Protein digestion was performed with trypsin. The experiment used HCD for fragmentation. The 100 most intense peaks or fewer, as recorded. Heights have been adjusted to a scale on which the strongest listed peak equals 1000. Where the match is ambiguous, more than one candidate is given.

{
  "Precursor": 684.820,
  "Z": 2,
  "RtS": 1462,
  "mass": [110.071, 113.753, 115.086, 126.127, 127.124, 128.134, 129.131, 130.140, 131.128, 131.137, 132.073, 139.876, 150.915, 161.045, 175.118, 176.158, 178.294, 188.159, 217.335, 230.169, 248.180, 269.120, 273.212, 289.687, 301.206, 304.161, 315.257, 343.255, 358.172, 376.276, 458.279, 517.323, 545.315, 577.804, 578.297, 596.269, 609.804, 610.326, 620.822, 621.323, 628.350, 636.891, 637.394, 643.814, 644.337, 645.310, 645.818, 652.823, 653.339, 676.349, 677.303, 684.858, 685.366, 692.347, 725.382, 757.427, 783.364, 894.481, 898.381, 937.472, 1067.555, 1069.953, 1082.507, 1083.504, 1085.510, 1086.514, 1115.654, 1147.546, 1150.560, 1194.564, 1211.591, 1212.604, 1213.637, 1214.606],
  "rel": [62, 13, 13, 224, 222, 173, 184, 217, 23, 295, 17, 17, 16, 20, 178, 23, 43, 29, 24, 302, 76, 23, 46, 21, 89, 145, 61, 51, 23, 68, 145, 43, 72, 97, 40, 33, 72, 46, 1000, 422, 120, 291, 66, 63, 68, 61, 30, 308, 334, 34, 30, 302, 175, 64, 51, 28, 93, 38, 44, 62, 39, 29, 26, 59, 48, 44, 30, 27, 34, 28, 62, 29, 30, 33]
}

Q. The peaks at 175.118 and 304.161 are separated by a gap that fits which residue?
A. The match is glutamate (E): gap 129.043, residue mass 129.043.

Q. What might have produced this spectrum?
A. {"[TMT6plex]-LDSM[Oxidation]PM[Oxidation]EER": "very high"}

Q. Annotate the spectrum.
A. 126.127 tag reporter, 127.124 tag reporter, 128.134 tag reporter, 129.131 tag reporter, 130.140 tag reporter, 131.137 tag reporter, 175.118 y1, 230.169 intact tag, 304.161 y2, 315.257 a1, 343.255 b1, 458.279 b2, 517.323 a3, 545.315 b3, 628.350 b4-64, 652.823 precursor-64^2+, 692.347 b4

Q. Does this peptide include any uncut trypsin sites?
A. Zero.

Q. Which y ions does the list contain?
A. y1 and y2.